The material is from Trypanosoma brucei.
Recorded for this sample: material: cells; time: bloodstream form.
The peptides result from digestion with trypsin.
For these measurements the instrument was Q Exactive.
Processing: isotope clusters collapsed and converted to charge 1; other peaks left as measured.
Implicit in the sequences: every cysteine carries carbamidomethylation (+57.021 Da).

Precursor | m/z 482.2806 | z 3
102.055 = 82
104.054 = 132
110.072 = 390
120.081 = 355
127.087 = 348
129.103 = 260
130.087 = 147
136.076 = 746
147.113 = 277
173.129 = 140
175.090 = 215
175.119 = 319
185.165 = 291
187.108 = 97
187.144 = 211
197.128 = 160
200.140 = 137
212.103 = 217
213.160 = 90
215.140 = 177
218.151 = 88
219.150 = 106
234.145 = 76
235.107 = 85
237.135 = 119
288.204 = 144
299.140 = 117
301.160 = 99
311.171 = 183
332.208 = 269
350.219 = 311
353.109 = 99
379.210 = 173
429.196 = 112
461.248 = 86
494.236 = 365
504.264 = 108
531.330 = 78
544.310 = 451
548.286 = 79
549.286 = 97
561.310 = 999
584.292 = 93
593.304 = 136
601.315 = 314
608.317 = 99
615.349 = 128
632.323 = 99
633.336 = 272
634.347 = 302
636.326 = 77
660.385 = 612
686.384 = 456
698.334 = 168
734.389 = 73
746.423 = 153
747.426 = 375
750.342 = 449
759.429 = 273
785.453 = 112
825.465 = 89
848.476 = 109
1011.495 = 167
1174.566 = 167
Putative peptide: HVLPNVVAAPNVSK 99%
Calculated mass: 1443.8198 Da | Error: +0.1 ppm | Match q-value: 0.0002 | Protein's organism: Trypanosoma brucei
Peak identities: y1 at 147.113, y2 at 234.145, y5 at 544.310, y6 at 615.349, y7 at 686.384, y8 at 785.453, b2 at 237.135, b3 at 350.219, b5 at 561.310, b6 at 660.385, y1-H2O at 129.103, y1-NH3 at 130.087, b3-H2O at 332.208, int(PNV) at 311.171, Imm-H at 110.072